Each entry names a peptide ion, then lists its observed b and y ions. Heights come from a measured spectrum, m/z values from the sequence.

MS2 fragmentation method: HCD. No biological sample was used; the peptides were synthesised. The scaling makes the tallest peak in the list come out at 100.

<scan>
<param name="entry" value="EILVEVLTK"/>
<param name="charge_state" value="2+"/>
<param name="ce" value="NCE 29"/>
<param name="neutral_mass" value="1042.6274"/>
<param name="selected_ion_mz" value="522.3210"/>
<mz_values>589.356 801.508 688.424 243.134 460.313 361.245 248.160 401.258 147.113 356.218 344.716 455.286 914.592 457.800 584.329 683.397</mz_values>
<intensity_values>100 77 77 29 21 16 16 15 7 6 5 2 1 1 1 1</intensity_values>
<ion>"y5" "y7" "y6" "b2" "y4" "y3" "y2" "y7++" "y1" "b3" "y6++" "b4" "y8" "y8++" "b5" "b6"</ion>
</scan>

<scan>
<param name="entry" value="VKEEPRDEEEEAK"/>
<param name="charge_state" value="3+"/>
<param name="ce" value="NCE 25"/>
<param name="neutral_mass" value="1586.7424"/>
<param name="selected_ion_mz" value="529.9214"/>
<mz_values>680.797 551.754 685.807 744.844 218.150 228.171 616.276 486.256 721.326 621.286 147.113 357.213 556.765 427.722 347.193 476.235 734.320 492.243 605.278 370.208 849.347 854.437</mz_values>
<intensity_values>100 35 20 17 12 9 7 7 4 3 3 2 1 1 1 1 1 1 1 1 1 1</intensity_values>
<ion>"y11++" "y9++" "b11++" "y12++" "y2" "b2" "y10++" "b4" "b12++" "b10++" "y1" "b3" "b9++" "b7++" "y3" "y4" "y6" "b8++" "y5" "b6++" "y7" "b7"</ion>
</scan>

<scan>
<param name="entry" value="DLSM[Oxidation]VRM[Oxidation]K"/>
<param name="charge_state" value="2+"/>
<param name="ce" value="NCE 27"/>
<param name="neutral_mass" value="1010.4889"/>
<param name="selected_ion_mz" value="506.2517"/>
<mz_values>392.196 783.385 448.738 229.118 147.113 450.249 549.318 696.353 316.150 294.148 718.355 865.391</mz_values>
<intensity_values>100 85 59 53 45 20 20 17 10 6 6 6</intensity_values>
<ion>"y6++" "y6" "y7++" "b2" "y1" "y3" "y4" "y5" "b3" "y2" "b6" "b7"</ion>
</scan>